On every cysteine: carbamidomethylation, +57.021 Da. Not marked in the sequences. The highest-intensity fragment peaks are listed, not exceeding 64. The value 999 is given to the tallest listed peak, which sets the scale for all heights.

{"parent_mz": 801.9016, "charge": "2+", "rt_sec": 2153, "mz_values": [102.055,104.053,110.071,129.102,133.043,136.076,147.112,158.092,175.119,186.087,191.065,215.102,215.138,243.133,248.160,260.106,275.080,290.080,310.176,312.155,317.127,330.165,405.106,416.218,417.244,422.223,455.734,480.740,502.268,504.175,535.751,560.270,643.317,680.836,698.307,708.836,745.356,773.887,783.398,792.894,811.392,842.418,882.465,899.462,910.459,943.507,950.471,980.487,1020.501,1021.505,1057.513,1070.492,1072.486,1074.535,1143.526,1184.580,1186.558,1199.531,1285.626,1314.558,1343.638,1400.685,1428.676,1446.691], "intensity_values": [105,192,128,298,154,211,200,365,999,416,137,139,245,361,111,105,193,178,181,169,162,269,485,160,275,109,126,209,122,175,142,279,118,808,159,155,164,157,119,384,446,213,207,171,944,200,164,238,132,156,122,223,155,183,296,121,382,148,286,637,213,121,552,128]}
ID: LESLAEEREELER
Assignment confidence: 99%
Other contenders: none found
Modified residues: none | Elemental formula: C66H111N19O27 | Precursor error: -0.6 ppm | Backbone bonds with an ion: 8 of 12 | Observed mass: 1601.789 Da
Identified fragments:
175.119 → y1
910.459 → b8-H2O
680.836 → y11(2+)
1428.676 → b12
792.894 → precursor-H2O(2+)
1186.558 → b10
158.092 → y1-NH3
243.133 → b2
1143.526 → y9-NH3
417.244 → y3
330.165 → b3
215.138 → a2
1343.638 → y11-NH3
480.740 → y7(2+)
312.155 → b3-H2O
745.356 → y12(2+)
416.218 → y6(2+)
1072.486 → y8-NH3
455.734 → b8-H2O(2+)
1057.513 → b9
1400.685 → a12
102.055 → imm(E)

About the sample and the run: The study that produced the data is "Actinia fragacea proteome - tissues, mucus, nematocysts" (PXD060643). The sample analysed here came from Actinia fragacea. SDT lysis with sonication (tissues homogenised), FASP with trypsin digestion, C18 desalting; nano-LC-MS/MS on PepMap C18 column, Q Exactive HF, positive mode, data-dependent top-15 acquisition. Experimental condition: material: nematocysts; extract: SDT buffer protein extract, trypsin digest. The enzyme used for digestion was trypsin. Acquisition was done on Q Exactive HF.